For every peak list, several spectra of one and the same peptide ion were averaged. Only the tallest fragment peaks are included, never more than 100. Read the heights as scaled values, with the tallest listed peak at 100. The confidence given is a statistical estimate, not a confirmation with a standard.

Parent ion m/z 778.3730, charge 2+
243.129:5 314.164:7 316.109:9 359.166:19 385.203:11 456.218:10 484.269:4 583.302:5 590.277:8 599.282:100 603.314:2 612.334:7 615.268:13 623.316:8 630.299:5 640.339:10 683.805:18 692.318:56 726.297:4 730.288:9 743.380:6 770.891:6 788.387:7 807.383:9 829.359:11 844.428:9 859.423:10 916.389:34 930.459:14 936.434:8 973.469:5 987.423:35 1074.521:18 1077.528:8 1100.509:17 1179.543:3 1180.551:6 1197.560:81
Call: TAWPLASVDSHEDK (very high)
Mods: none
Elemental formula: C68H102N18O24
Calculated mass: 1554.7314 Da
Matched intensity: 73%
Residues whose order the peaks leave open: T1-A2, S10-K14
Peak labels:
359.166 → b(3)
456.218 → b(4)
583.302 → internal-PLASVD
590.277 → y(11)-18^2
599.282 → y(11)^2
612.334 → a(6)
615.268 → y(5)
640.339 → b(6)
683.805 → y(12)-17^2
692.318 → y(12)^2
730.288 → y(6)
829.359 → y(7)
916.389 → y(8)
987.423 → y(9)
1100.509 → y(10)
1179.543 → y(11)-18
1197.560 → y(11)

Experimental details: The sample was obtained from Zea mays. The peptide ions were fragmented by CID.